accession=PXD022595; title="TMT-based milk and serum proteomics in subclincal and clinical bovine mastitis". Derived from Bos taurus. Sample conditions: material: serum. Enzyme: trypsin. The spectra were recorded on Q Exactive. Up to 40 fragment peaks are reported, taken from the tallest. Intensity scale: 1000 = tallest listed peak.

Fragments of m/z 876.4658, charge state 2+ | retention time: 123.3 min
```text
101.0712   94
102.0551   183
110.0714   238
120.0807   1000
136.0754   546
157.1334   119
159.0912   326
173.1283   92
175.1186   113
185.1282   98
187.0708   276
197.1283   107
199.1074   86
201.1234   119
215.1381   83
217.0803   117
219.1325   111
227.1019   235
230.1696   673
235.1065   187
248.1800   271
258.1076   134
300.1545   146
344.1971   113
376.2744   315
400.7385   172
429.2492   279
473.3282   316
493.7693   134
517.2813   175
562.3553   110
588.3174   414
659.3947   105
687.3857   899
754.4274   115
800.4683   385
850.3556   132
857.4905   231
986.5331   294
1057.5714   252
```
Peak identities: [(219.1325, "y2 +SL"), (517.2813, "b3 +[+229.1629]-SAE"), (588.3174, "b4 +A"), (687.3857, "b5 +V"), (800.4683, "b6 +L"), (857.4905, "b7 +G"), (986.5331, "b8 +E"), (1057.5714, "b9 +A"), (201.1234, "y2-H2O"), (659.3947, "a5"), (258.1076, "internal-GEA"), (300.1545, "internal-EAV"), (102.0551, "immonium E"), (120.0807, "immonium F"), (230.1696, "whole tag")]
ID: [+229.1629]-SAEAVLGEALTDFSL (prob. 99%)
Modifications: a TMT 6/10/11-plex tag on the N-terminus; Calculated monoisotopic mass: 1750.9192 Da; Mass error: -1.2 ppm; Intensity explained: 52%; Backbone bonds with an ion: 8 of 14; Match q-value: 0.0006; Specificity: one end was not made by the enzyme